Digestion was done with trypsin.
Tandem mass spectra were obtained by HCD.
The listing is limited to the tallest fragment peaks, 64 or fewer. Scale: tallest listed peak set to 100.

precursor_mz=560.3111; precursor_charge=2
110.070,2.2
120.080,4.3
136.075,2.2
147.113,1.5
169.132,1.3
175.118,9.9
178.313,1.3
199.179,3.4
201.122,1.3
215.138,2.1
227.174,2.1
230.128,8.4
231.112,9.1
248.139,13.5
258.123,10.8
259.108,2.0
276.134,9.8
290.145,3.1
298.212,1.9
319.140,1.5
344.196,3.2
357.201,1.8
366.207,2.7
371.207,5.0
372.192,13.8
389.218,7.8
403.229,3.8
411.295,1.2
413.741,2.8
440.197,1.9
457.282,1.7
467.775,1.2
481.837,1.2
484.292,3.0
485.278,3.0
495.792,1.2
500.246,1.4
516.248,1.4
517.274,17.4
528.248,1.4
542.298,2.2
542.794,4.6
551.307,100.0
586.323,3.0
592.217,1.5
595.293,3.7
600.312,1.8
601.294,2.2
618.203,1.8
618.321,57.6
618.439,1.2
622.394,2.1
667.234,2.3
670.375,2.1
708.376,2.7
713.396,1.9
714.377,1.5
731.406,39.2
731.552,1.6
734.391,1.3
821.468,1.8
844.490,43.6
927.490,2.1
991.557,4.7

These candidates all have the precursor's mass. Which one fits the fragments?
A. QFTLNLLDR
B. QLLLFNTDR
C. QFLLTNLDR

C

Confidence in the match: confident, 99%
Marked peaks: {"175.118": "y1", "290.145": "y2", "403.229": "y3", "517.274": "y4", "618.321": "y5", "731.406": "y6", "366.207": "y6²⁺", "844.490": "y7", "991.557": "y8", "276.134": "b2", "389.218": "b3", "500.246": "y4-NH3", "600.312": "y5-H2O", "601.294": "y5-NH3", "713.396": "y6-H2O", "714.377": "y6-NH3", "357.201": "y6-H2O²⁺", "413.741": "y7-H2O²⁺", "258.123": "b2-H2O", "259.108": "b2-NH3", "371.207": "b3-H2O", "372.192": "b3-NH3", "484.292": "b4-H2O", "485.278": "b4-NH3", "586.323": "b5-NH3", "927.490": "b8-H2O", "248.139": "a2", "551.307": "parent-H2O²⁺", "199.179": "LL-CO internal", "215.138": "LT internal", "227.174": "LL internal", "120.080": "Imm-F"}